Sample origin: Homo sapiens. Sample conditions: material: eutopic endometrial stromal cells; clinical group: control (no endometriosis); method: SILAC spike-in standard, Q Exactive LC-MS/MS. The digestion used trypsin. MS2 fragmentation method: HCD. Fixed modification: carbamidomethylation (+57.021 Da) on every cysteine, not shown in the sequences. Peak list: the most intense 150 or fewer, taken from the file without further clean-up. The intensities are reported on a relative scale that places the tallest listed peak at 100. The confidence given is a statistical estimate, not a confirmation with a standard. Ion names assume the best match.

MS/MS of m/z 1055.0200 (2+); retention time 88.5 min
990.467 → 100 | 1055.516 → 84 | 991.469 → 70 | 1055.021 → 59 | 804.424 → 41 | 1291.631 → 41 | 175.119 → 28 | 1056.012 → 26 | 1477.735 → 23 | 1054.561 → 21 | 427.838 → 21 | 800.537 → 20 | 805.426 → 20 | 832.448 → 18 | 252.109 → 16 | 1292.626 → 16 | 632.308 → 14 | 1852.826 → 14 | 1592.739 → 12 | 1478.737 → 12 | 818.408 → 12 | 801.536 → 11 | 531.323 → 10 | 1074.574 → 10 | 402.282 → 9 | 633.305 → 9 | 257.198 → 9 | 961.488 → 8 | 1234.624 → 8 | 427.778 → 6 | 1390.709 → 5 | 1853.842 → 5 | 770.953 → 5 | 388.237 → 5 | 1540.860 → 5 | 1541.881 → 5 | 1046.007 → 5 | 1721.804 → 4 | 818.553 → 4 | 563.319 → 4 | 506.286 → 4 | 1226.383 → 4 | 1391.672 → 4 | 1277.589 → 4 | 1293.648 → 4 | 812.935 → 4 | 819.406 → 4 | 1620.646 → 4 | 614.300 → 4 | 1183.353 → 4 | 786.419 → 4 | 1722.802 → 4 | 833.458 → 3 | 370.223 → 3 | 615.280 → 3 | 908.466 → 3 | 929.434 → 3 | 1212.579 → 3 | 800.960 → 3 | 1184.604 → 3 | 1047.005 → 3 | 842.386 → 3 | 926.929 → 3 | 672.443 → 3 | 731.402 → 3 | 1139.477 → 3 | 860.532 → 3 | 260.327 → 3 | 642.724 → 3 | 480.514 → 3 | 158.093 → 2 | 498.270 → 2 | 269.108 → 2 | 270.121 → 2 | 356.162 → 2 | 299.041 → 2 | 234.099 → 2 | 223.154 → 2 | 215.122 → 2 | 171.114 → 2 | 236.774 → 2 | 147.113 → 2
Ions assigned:
- 175.119: y1+ +R
- 402.282: y3+ +VK
- 531.323: y4+ +E
- 731.402: y6+ +AE
- 832.448: y7+ +T
- 961.488: y8+ +E
- 1074.574: y9+ +L
- 1234.624: y10+ +C
- 1291.631: y11+ +G
- 1390.709: y12+ +V
- 1477.735: y13+ +S
- 1592.739: y14+ +D
- 1721.804: y15+ +E
- 1852.826: y16+ +M
- 926.929: y16++
- 257.198: b2+ +KK
- 388.237: b3+ +M
- 632.308: b5+ +ED
- 818.408: b7+ +SV
- 1277.589: b11+
- 158.093: y1-NH3+
- 370.223: b3-H2O+
- 614.300: b5-H2O+
- 615.280: b5-NH3+
- 1046.007: parent-H2O++
- 1055.021: parent++
- 819.406: b7+ M+1
- 833.458: y7+ M+1
- 1055.516: parent++ M+1
- 1056.012: parent++ M+2
- 1292.626: y11+ M+1
- 1478.737: y13+ M+1
- 1722.802: y15+ M+1
- 1853.842: y16+ M+1
Ranking:
1. KKMEDSVGCLETAEEVKR (firm)
Mods: only the fixed ones
Theoretical neutral mass: 2108.0242 Da
Explained intensity: 51%
Backbone bonds with an ion: 14 of 17
Organism: Homo sapiens
Order not fixed by the main ion series: A13-E14, V16-K17